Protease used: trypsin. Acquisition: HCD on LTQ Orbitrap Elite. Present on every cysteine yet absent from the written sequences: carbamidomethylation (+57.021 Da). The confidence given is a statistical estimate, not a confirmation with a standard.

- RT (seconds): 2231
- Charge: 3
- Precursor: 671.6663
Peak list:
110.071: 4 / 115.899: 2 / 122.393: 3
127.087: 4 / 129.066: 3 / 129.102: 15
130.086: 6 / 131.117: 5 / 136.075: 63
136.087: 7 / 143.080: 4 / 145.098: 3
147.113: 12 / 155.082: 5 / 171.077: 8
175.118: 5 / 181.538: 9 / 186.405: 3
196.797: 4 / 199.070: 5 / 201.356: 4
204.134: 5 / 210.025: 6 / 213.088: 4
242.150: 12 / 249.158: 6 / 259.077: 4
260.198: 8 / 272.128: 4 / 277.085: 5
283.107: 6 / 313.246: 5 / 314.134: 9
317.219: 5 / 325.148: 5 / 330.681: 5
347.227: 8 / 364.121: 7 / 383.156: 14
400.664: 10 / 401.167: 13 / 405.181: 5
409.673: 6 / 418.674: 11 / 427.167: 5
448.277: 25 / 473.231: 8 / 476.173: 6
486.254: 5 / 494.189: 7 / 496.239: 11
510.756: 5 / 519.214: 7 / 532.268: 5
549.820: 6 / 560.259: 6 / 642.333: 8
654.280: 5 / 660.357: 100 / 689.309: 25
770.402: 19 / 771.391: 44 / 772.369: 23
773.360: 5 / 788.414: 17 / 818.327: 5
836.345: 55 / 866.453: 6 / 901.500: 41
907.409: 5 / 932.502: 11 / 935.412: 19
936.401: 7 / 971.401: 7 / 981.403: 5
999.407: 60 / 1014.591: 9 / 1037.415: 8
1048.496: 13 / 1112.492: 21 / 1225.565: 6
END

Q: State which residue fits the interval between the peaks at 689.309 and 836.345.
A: The residue mass of methionine (M) with oxidation is 147.035, which matches the gap of 147.036.

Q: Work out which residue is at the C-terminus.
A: Lysine (K)

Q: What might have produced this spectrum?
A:
1. KGGETSEM(+15.99)YLIQPDTSIK, probability 99%

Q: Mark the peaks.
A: y1-H2O at 129.102 | y1-NH3 at 130.086 | immonium Y at 136.075 | y1 at 147.113 | internal-PD at 213.088 | internal-IQ at 242.150 | internal-EM(+15.99)-H2O at 259.077 | y2 at 260.198 | b6-NH3²⁺ at 272.128 | internal-EM(+15.99) at 277.085 | internal-PDT at 314.134 | y6²⁺ at 330.681 | y3 at 347.227 | internal-PDTS at 401.167 | b8-H2O²⁺ at 409.673 | b8²⁺ at 418.674 | y4 at 448.277 | b5 at 473.231 | a6 at 532.268 | b6 at 560.259 | y6 at 660.357 | b7 at 689.309 | y7-H2O at 770.402 | y7-NH3 at 771.391 | y7 at 788.414 | b8-H2O at 818.327 | b8 at 836.345 | y8 at 901.500 | b9-CH4SO at 935.412 | b9-H2O at 981.403 | b9 at 999.407 | y9 at 1014.591 | b10-CH4SO at 1048.496 | b10 at 1112.492 | b11 at 1225.565

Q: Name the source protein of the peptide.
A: Fibrinogen beta chain (Fgb, Q8K0E8), residues 237 to 254.

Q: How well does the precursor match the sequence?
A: The m/z should be 671.6664 in theory, so the error is -0.1 ppm.